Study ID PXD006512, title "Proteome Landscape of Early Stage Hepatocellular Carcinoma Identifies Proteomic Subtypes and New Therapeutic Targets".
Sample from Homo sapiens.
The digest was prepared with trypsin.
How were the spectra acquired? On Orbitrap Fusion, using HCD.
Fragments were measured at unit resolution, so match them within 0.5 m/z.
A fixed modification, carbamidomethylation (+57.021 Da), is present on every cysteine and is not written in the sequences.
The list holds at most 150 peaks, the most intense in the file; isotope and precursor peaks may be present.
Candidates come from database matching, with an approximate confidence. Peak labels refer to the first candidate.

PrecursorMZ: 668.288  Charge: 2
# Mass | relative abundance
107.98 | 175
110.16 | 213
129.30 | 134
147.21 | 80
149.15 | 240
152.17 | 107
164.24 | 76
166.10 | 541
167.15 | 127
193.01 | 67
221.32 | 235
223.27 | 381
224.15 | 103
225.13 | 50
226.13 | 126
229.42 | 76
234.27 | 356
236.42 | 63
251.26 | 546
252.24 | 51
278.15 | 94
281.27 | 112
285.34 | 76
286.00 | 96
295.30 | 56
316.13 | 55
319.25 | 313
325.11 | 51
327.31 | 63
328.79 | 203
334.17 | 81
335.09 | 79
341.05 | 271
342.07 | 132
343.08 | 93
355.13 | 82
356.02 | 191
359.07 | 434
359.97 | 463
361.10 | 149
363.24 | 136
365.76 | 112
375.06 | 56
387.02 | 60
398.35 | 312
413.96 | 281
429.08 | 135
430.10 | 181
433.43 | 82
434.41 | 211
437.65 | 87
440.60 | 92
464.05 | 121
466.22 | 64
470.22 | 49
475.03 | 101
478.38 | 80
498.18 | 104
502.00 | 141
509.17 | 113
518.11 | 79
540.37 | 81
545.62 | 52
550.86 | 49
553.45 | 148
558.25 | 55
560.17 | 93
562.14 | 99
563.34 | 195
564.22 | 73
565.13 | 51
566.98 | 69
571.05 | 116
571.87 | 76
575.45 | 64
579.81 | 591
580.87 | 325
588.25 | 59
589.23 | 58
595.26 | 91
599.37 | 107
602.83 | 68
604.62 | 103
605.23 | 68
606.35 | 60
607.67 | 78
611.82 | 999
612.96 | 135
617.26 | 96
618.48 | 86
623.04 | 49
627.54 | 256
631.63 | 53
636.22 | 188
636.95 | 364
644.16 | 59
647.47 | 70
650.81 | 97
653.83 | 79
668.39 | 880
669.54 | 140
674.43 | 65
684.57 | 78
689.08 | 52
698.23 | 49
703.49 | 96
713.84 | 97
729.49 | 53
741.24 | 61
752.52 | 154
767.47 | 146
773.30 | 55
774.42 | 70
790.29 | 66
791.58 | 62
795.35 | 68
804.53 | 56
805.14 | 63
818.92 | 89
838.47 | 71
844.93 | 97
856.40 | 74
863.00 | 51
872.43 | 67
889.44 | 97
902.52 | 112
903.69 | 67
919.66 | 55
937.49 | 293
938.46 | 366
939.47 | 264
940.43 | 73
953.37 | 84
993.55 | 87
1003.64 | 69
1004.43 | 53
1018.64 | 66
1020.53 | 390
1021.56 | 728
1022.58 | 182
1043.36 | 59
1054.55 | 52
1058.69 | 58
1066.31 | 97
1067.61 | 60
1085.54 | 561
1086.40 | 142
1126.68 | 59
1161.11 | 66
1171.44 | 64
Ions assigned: 147.21 y1, 319.25 y3, 434.41 y4, 563.34 y5, 938.46 y9, 1085.54 y10, 611.82 y11^2, 251.26 b2, 398.35 b3, 902.52 b8, 129.30 y1-18, 223.27 a2, 110.16 immonium H, 564.22 y5+i, 903.69 b8+i, 939.47 y9+i, 1086.40 y10+i
Putative peptide: IHM(+15.99)GSCAEN(+0.98)TAK (0.95)
Mods: oxidation on M3 and deamidation on N9
Share of listed intensity explained: 23%
Cleavages seen: 7 of 11
Source protein: Acetyl-CoA acetyltransferase, mitochondrial (ACAT1, P24752)
Species: Homo sapiens
Precursor neutral mass: 1334.561 Da